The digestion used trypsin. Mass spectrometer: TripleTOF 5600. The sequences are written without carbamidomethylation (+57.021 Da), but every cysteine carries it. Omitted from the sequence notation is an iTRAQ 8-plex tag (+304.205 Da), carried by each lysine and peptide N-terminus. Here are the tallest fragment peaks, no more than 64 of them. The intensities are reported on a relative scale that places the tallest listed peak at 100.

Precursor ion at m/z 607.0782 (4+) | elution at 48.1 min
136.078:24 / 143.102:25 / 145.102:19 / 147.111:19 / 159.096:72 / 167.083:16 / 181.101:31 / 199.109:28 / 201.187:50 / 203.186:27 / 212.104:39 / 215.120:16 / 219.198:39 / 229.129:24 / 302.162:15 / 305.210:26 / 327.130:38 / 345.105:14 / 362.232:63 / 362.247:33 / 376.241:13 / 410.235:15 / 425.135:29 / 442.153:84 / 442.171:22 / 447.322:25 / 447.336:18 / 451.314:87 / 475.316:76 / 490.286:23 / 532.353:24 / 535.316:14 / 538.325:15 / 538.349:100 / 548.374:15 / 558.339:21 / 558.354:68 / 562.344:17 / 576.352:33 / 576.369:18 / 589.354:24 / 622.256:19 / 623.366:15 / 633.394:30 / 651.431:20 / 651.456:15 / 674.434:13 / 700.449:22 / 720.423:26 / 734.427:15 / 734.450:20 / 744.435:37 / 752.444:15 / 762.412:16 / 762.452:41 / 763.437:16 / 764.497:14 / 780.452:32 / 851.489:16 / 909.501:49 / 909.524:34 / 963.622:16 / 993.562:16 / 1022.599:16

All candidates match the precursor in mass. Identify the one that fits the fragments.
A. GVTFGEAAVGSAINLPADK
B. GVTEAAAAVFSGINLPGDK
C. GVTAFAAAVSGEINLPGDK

Result: C, GVTAFAAAVSGEINLPGDK. Matches among the b and y ions: 4 for A, 5 for B and 9 for C.

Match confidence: high
Assigned peaks:
451.314 y1
362.232 b1
762.452 b5-H2O
780.452 b5
633.394 b4
720.423 y4
305.210 cleaved tag
562.344 b3
851.489 b6
993.562 b8
623.366 y3